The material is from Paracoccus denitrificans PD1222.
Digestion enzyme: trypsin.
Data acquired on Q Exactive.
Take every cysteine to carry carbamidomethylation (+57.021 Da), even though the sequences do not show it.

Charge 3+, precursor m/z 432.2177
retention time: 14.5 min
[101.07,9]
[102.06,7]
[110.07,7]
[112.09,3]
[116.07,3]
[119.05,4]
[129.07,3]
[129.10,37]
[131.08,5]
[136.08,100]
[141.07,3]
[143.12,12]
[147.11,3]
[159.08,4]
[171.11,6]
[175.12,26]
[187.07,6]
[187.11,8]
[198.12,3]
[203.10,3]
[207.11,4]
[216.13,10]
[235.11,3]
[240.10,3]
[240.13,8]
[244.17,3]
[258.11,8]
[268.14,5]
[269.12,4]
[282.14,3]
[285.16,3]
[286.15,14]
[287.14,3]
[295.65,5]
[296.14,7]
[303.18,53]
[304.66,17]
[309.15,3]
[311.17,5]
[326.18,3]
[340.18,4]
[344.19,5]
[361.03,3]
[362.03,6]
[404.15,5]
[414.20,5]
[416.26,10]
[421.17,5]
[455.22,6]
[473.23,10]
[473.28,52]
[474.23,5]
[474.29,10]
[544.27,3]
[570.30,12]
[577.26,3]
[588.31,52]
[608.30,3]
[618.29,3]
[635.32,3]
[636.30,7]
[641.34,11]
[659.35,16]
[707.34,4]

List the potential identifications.
SKQEYADGIQR (prob. 0.99)

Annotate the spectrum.
Y immonium (136.08); y2 (303.18); y5 (588.31); y4 (473.28); y1 (175.12); y6 (659.35); y2-NH3 (286.15); internal GI-CO (143.12); y5-H2O (570.30); y6-H2O (641.34); b2 (216.13); b4 (473.23); y3 (416.26); Q immonium (101.07); internal QE (258.11); b5 (636.30); E immonium (102.06); b4-H2O (455.22); internal GI (171.11); internal AD (187.07); b3 (344.19); internal QEY (421.17); internal DGIQ (414.20); internal AD-CO (159.08); internal YA-CO (207.11); b6 (707.34); internal YA (235.11); b5-H2O (618.29); b2-H2O (198.12); R-NH3 immonium (112.09); a5 (608.30); b3-H2O (326.18); internal QE-H2O (240.10)

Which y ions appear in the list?
y1, y2, y3, y4, y5 and y6.